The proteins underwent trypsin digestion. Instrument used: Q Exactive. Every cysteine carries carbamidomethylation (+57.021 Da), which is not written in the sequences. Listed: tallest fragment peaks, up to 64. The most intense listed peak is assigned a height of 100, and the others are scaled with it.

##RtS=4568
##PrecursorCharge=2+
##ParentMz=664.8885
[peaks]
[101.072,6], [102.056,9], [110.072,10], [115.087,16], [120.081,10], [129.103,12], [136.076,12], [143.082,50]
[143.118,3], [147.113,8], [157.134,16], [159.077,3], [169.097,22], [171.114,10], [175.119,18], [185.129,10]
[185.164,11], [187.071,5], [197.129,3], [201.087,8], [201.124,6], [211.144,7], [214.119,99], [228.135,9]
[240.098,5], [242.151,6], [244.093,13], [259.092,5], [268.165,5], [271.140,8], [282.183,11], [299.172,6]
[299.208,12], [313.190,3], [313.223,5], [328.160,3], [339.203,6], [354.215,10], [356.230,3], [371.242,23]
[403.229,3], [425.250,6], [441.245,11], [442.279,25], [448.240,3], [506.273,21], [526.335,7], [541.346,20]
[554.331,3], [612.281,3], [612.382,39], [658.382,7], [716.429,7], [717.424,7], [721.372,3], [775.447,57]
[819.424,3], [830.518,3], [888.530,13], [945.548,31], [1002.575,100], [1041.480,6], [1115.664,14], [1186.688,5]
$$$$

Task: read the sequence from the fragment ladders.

Precursor neutral mass is 1327.762 Da (m/z 664.8885, charge state 2+).

Starting from water plus a proton (19.018), the y series reads from the C-terminus:
y1 175.119: +156.101 = R
y3 371.242: +196.123 = a gap that may be P + V (this step gives no order)
y4 442.279: +71.037 = A
y5 541.346: +99.067 = V
y6 612.382: +71.036 = A
y7 775.447: +163.065 = Y
y8 888.530: +113.083 = L/I
y9 945.548: +57.018 = G
y10 1002.575: +57.027 = G
y11 1115.664: +113.089 = L/I
y12 1186.688: +71.024 = A
From the end of the y ladder to the whole peptide (MH+): 142.08 = perhaps A + A

Here is the b series, read from the N-terminus and starting from a proton (1.007):
b2 143.082: +142.075 = perhaps A + A
b3 214.119: +71.037 = A
b ion 441.245: +227.126 = a gap that may be A + R, or L/I + N, or Q + V (this step gives no order)
b ion 554.331: +113.086 = L/I

The steps fix <gap 142.075>ALGGLYAVA<gap 196.123>R, where a mass stands for residues that they leave open. I and L are not distinguished.

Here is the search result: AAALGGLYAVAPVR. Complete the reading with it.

- AA: calculated 142.074, observed 142.075
- PV: calculated 196.121, observed 196.123
Its calculated mass is 1327.761 Da, and the precursor gives 1327.762.

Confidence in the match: 99%
What each peak is: 1002.575 [y10+]; 214.119 [b3+]; 775.447 [y7+]; 143.082 [b2+]; 612.382 [y6+]; 945.548 [y9+]; 442.279 [y4+]; 371.242 [y3+]; 169.097 [internal-AP]; 541.346 [y5+]; 175.119 [y1+]; 157.134 [internal-AL-CO]; 115.087 [a2+]; 1115.664 [y11+]; 888.530 [y8+]; 136.076 [imm(Y)]; 441.245 [b6+]; 171.114 [internal-LG]; 354.215 [y3-NH3+]; 185.129 [internal-AL]; 228.135 [internal-LGG]; 526.335 [a7+]; 242.151 [internal-ALG]; 299.172 [internal-ALGG]; 339.203 [internal-AVAP]; 425.250 [y4-NH3+]; 268.165 [internal-VAP]; 1186.688 [y12+]; 197.129 [internal-PV]; 554.331 [b7+]; 143.118 [internal-LG-CO]; 313.190 [internal-AALG]